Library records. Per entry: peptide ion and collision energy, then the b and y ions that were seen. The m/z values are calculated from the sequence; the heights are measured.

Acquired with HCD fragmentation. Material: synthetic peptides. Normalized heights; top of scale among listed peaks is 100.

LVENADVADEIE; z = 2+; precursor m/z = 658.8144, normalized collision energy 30
[148.060,100] [y1]
[213.160,21] [b2]
[261.145,58] [y2]
[342.202,7] [b3]
[390.187,2] [y3]
[505.214,2] [y4]
[527.282,16] [b5]
[576.251,3] [y5]
[642.309,33] [b6]
[741.378,25] [b7]
[812.415,13] [b8]
[927.442,27] [b9]
[1056.484,19] [b10]

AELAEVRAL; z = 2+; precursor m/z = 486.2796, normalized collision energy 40
[132.102,2] [y1]
[201.087,81] [b2]
[203.139,2] [y2]
[314.171,18] [b3]
[359.240,11] [y3]
[385.208,5] [b4]
[385.214,5] [b7^2+]
[458.309,68] [y4]
[587.351,51] [y5]
[658.388,100] [y6]
[769.420,1] [b7]
[771.472,55] [y7]
[840.457,1] [b8]
[900.515,2] [y8]

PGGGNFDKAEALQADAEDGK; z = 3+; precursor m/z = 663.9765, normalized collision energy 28
[147.113,16] [y1]
[155.081,33] [b2]
[204.134,49] [y2]
[212.103,7] [b3]
[319.161,21] [y3]
[383.167,8] [b5]
[422.701,17] [b9^2+]
[448.204,13] [y4]
[473.727,18] [y9^2+]
[487.222,34] [b10^2+]
[509.246,9] [y10^2+]
[519.241,35] [y5]
[522.741,52] [b11^2+]
[530.236,12] [b6]
[579.283,39] [b12^2+]
[634.268,44] [y6]
[643.312,43] [b13^2+]
[645.263,29] [b7]
[673.333,12] [y13^2+]
[678.831,20] [b14^2+]
[705.305,100] [y7]
[736.344,24] [b15^2+]
[773.358,34] [b8]
[804.381,9] [y15^2+]
[833.364,71] [y8]
[836.384,13] [b17^2+]
[844.395,11] [b9]
[893.898,31] [b18^2+]
[918.424,26] [y18^2+]
[946.448,24] [y9]
[946.935,60] [y19^2+]
[973.437,13] [b10]
[1017.485,27] [y10]
[1044.474,22] [b11]
[1146.527,12] [y11]
[1157.559,16] [b12]
[1217.564,9] [y12]

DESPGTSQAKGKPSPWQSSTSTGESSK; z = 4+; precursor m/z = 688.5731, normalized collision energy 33
[147.113,6] [y1]
[234.145,7] [y2]
[245.077,100] [b2]
[321.177,12] [y3]
[332.109,18] [b3]
[348.164,1] [y7^2+]
[450.219,2] [y4]
[507.241,10] [y5]
[608.289,9] [y6]
[691.315,12] [y13^2+]
[695.321,14] [y7]
[715.335,11] [b21^3+]
[722.354,3] [y21^3+]
[756.036,6] [y22^3+]
[775.044,12] [y23^3+]
[783.358,7] [y15^2+]
[796.368,15] [y8]
[807.394,98] [y24^3+]
[836.405,62] [y25^3+]
[847.405,8] [y16^2+]
[875.916,6] [y17^2+]
[879.419,2] [y26^3+]
[883.400,14] [y9]
[939.963,8] [y18^2+]
[970.432,28] [y10]
[975.482,7] [y19^2+]
[1083.027,5] [y21^2+]
[1098.491,9] [y11]
[1162.062,3] [y23^2+]
[1284.570,3] [y12]
[1381.623,3] [y13]

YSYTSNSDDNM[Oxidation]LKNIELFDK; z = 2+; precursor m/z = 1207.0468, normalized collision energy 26
[147.113,11] [y1]
[262.140,50] [y2]
[409.208,89] [y3]
[515.214,11] [b4]
[522.292,100] [y4]
[651.335,71] [y5]
[716.289,10] [b6]
[764.419,31] [y6]
[878.462,74] [y7]
[906.428,33] [y15^2+]
[918.348,14] [b8]
[949.944,57] [y16^2+]
[1000.467,75] [y17^2+]
[1006.557,41] [y8]
[1033.375,60] [b9]
[1076.481,28] [b18^2+]
[1081.999,48] [y18^2+]
[1125.515,38] [y19^2+]
[1133.994,98] [b19^2+]
[1380.719,62] [y11]
[1495.746,16] [y12]

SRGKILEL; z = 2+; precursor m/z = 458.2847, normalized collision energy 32
[132.102,50] [y1]
[244.140,30] [b2]
[261.145,21] [y2]
[271.674,25] [b5^2+]
[301.162,6] [b3]
[328.216,44] [b6^2+]
[374.229,4] [y3]
[392.737,47] [b7^2+]
[414.769,1] [y7^2+]
[429.257,70] [b4]
[487.313,1] [y4]
[542.341,100] [b5]
[655.425,82] [b6]
[784.468,34] [b7]

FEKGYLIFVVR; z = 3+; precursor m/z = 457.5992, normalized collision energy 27
[175.119,6] [y1]
[187.132,1] [y3^2+]
[260.666,9] [y4^2+]
[274.187,15] [y2]
[277.118,2] [b2]
[313.153,1] [b5^2+]
[317.208,2] [y5^2+]
[369.695,2] [b6^2+]
[373.256,31] [y3]
[405.213,1] [b3]
[426.237,1] [b7^2+]
[520.324,100] [y4]
[547.840,1] [y9^2+]
[612.361,1] [y10^2+]
[625.298,10] [b5]
[633.408,17] [y5]
[738.382,43] [b6]
[746.492,1] [y6]
[851.466,8] [b7]
[966.577,1] [y8]
[998.535,1] [b8]

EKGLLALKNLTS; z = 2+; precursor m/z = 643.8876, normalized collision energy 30
[106.050,8] [y1]
[207.098,100] [y2]
[258.145,53] [b2]
[315.166,43] [b3]
[320.182,7] [y3]
[428.250,45] [b4]
[434.225,8] [y4]
[484.300,16] [b9^2+]
[540.842,35] [b10^2+]
[541.334,55] [b5]
[562.320,73] [y5]
[579.366,42] [y11^2+]
[591.366,57] [b11^2+]
[612.372,34] [b6]
[675.404,61] [y6]
[725.456,36] [b7]
[746.441,100] [y7]
[853.551,15] [b8]
[859.525,75] [y8]
[967.594,11] [b9]
[972.609,11] [y9]
[1029.630,66] [y10]
[1080.678,26] [b10]

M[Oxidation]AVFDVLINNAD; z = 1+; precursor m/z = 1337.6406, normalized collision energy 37
[219.080,56] [b2]
[318.148,100] [b3]
[433.168,6] [y4]
[465.217,8] [b4]
[546.252,4] [y5]
[580.244,29] [b5]
[679.312,6] [b6]

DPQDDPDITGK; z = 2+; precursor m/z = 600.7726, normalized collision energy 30
[147.113,31] [y1]
[204.134,26] [y2]
[213.087,32] [b2]
[305.182,56] [y3]
[315.676,4] [y6^2+]
[341.146,23] [b3]
[418.266,17] [y4]
[456.173,31] [b4]
[494.733,14] [y9^2+]
[543.259,87] [y10^2+]
[571.199,19] [b5]
[630.346,100] [y6]
[745.373,29] [y7]
[860.400,75] [y8]
[896.363,7] [b8]
[988.458,26] [y9]